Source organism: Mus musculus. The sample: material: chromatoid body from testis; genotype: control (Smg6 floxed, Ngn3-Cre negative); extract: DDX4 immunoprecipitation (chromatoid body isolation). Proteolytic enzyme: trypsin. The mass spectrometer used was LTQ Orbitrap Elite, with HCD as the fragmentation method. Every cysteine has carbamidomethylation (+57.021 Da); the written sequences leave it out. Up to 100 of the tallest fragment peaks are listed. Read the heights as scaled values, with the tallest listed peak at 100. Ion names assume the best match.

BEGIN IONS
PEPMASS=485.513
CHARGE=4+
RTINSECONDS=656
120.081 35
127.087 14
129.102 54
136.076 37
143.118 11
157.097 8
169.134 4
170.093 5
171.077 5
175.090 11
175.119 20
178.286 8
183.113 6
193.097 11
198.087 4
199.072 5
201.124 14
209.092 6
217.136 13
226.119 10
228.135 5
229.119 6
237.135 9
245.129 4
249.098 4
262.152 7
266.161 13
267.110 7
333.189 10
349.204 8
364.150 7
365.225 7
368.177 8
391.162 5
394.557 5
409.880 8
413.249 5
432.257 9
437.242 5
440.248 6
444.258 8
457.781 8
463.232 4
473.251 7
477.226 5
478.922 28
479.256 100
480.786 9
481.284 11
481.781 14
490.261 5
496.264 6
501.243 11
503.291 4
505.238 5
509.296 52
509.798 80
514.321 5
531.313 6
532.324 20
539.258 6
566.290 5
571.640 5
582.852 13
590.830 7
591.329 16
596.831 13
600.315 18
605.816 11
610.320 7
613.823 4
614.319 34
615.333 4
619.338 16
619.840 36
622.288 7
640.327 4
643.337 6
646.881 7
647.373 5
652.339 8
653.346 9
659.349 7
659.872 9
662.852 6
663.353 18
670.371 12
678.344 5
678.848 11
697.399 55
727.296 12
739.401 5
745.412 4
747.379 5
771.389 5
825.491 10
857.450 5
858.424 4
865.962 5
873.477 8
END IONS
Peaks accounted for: y1 (175.12), y2 (262.15), y3 (333.19), y4 (432.26), y5 (503.29), y7 (697.40), y7++ (349.20), y8 (825.49), y8++ (413.25), y9++ (481.78), y10++ (531.31), y11++ (596.83), y12++ (670.37), b5 (501.24), b6 (600.32), b7 (747.38), b2-NH3 (226.12), a5 (473.25), internal-MVH (368.18), imm. F (120.08)
Match: NKGSNVFMVHKPPAVASR, near certain
Modified residues: none; Theoretical neutral mass: 1938.0258 Da; Matched intensity: 22%; Bonds covered: 12 of 17; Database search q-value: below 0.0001; Organism: Mus musculus; Measured neutral mass: 1938.023 Da; Stretches of unproven order: N1-N5